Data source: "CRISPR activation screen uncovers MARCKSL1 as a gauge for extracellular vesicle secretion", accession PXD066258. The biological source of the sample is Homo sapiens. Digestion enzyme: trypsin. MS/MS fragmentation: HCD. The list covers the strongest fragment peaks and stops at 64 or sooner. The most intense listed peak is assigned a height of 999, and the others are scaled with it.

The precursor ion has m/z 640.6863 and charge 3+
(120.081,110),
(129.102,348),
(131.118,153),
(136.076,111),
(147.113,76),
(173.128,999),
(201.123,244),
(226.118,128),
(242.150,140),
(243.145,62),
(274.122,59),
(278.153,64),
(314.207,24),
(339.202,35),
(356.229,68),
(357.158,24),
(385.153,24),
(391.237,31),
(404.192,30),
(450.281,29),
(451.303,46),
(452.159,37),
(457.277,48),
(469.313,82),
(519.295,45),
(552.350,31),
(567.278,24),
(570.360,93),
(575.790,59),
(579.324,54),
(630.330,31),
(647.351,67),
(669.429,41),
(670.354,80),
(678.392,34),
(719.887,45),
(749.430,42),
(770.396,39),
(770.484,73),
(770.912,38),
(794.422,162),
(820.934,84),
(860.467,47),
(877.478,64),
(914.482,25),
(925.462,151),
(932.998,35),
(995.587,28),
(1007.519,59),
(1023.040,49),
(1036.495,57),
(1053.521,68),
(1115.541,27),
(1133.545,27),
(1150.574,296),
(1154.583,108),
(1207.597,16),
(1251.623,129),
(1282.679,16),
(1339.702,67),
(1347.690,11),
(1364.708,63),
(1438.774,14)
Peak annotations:
y1 +K	147.113
y2 +M	278.153
y3 +L	391.237
y4 +Q	519.295
y5 +Q	647.351
y6 +F	794.422
y7 +M	925.462
y8 +Q	1053.521
y9 +P	1150.574
y9^2	575.790
y10 +T	1251.623
y11 +L	1364.708
y14^2 +LNK	860.467
b2 +SI	201.123
b3 +L	314.207
b6 +NKL	669.429
b7 +T	770.484
b9 +PQ	995.587
y1-H2O	129.102
y5-NH3	630.330
y8-NH3	1036.495
y9-NH3	1133.545
y9-NH3^2	567.278
y11-NH3	1347.690
a2	173.128
int PQ	226.118
int QL	242.150
int NK	243.145
int LNK	356.229
int PQM	357.158
int FQQ	404.192
int NKLT	457.277
int ILNK	469.313
immonium F	120.081
Hits:
  SILNKLTPQMFQQLMK, high
Formula: C86H146N22O23S2; Theoretical neutral mass: 1919.0373 Da; Error: -0.1 ppm; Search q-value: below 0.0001; Source protein: Eukaryotic translation initiation factor 4 gamma 1 (EIF4G1, Q04637); Neutral mass: 1919.037 Da